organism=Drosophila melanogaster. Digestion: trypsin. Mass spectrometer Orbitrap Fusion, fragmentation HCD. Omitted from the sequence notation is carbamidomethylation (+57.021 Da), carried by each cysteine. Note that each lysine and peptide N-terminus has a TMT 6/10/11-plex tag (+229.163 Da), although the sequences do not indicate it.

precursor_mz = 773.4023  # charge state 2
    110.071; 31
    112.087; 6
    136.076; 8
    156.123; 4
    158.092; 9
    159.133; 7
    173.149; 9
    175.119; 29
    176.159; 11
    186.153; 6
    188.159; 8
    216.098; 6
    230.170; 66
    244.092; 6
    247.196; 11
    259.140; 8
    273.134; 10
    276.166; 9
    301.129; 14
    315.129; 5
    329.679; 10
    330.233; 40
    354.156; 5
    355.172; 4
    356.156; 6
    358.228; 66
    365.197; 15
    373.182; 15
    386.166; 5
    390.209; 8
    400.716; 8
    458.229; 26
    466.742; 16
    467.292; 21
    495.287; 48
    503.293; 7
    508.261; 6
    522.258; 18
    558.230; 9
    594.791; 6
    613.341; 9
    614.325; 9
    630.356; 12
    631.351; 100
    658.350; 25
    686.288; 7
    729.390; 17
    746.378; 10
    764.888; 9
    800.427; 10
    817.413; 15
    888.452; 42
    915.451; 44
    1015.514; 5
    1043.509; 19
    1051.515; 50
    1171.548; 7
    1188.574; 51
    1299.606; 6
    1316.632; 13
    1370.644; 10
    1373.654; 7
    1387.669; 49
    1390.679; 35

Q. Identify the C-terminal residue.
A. The residue is arginine (R).

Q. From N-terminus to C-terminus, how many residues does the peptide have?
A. The peptide is 11 residues long.

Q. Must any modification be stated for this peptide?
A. No, nothing to report.

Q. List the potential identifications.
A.
#1 QHYAADQINTR	99%

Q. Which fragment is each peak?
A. y5 = 631.351, intact tag = 230.170, b1 = 358.228, y10 = 1188.574, y9 = 1051.515, b2 = 495.287, b6 = 915.451, y8 = 888.452, a1 = 330.233, imm. H = 110.071, y1 = 175.119, b6++ = 458.229, b3 = 658.350, a2 = 467.292, b7 = 1043.509, b7++ = 522.258, b4 = 729.390, y3-NH3 = 373.182, y7 = 817.413, internal HY = 301.129, a3 = 630.356, internal HY-CO = 273.134, y6 = 746.378, b5 = 800.427, y5-H2O = 613.341, y5-NH3 = 614.325, precursor-NH3++ = 764.888, y2 = 276.166, y1-NH3 = 158.092, y2-NH3 = 259.140, b5++ = 400.716, y3 = 390.209, imm. Y = 136.076, y4 = 503.293, y10-NH3 = 1171.548, internal DQ = 244.092, imm. R-NH3 = 112.087, internal NT = 216.098, y10++ = 594.791, internal AADQ = 386.166, a7 = 1015.514, internal ADQ = 315.129

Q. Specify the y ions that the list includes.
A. y1, y2, y3, y4, y5, y6, y7, y8, y9 and y10.

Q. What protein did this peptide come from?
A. Spectrin alpha chain (alpha-Spec, P13395), residues 645 to 655.